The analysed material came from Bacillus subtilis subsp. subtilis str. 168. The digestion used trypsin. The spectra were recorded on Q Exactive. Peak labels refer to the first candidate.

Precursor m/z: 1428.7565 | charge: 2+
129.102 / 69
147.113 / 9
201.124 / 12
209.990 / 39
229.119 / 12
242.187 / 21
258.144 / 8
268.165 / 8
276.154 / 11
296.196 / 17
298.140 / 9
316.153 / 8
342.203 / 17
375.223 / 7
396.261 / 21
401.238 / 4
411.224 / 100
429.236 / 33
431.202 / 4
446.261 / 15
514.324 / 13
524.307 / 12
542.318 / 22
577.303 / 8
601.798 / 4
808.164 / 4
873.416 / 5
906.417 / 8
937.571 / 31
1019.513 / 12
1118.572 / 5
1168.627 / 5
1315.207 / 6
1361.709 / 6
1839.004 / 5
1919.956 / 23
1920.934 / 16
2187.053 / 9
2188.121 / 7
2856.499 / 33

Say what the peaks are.
147.113 y1 +K | 276.154 y2 +E | 375.223 y3 +V | 446.261 y4 +A | 577.303 y5 +M | 906.417 y8 +AEE | 1019.513 y9 +L | 1118.572 y10 +V | 1361.709 y13 +TAA | 1919.956 y18 | 229.119 b2 +ID | 342.203 b3 +L | 429.236 b4 +S | 542.318 b5 +L | 937.571 b9 | 129.102 y1-H2O | 258.144 y2-H2O | 411.224 b4-H2O | 524.307 b5-H2O | 201.124 a2 | 401.238 a4 | 514.324 a5 | 2856.499 precursor | 242.187 int. LK | 268.165 int. PGL | 298.140 int. DLS-H2O | 316.153 int. DLS | 396.261 int. LKPG

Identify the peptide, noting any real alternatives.
1) IDLSLKPGLPAFQDTAAVLAEEMAVEK - high, 99%

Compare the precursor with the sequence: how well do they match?
Expected m/z 1428.7568; deviation -0.2 ppm.

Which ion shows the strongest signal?
You are looking at b4-H2O at m/z 411.224, which corresponds to the first 4 residues (IDLS), charge 1+ after loss of water.

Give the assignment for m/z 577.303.
For m/z 577.303, the assignment is y5: the last 5 residues (MAVEK), charge 1+.